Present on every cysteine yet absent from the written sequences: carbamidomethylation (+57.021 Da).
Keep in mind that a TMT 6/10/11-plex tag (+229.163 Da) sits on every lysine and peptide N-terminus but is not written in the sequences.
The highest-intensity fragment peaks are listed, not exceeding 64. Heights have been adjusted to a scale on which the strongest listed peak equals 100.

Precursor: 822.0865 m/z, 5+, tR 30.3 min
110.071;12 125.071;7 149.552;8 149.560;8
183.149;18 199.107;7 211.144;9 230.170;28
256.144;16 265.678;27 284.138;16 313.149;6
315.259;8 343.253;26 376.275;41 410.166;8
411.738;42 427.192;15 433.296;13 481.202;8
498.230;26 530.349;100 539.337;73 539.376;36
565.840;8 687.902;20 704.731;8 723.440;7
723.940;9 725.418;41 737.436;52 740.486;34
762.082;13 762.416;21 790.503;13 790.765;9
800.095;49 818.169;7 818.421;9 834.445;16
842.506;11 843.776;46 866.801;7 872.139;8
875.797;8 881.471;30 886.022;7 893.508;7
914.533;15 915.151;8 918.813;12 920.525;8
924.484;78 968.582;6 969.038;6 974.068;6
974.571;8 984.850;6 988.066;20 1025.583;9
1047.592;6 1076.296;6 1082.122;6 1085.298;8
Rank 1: IPVPPGPMSVPKPDESESVKPGLGGIIPIPGK
Certainty: 90%
Elemental formula: C178[13C]16H321N39[15N]4O50S
Bonds covered: 9 of 31
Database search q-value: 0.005
Protein's organism: Chaetomium thermophilum
Measured neutral mass: 4105.396 Da
Order not shown by the fragments: P2-V3, P4-G6, P7-K20, P21-G25, P28-I29
Interpreted peaks: 230.170: whole tag, 265.678: y3++, 315.259: a1+, 343.253: b1+, 376.275: y1+, 433.296: y2+, 530.349: y3+, 539.376: b3+, 740.486: y5+, 790.503: b6+, 920.525: b20+++, 1047.592: b25+++

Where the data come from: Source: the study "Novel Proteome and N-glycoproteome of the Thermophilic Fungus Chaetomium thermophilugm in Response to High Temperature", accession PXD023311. The origin of the sample is Thermochaetoides thermophila. Digestion: trypsin. Spectra were recorded on Q Exactive Plus using HCD fragmentation.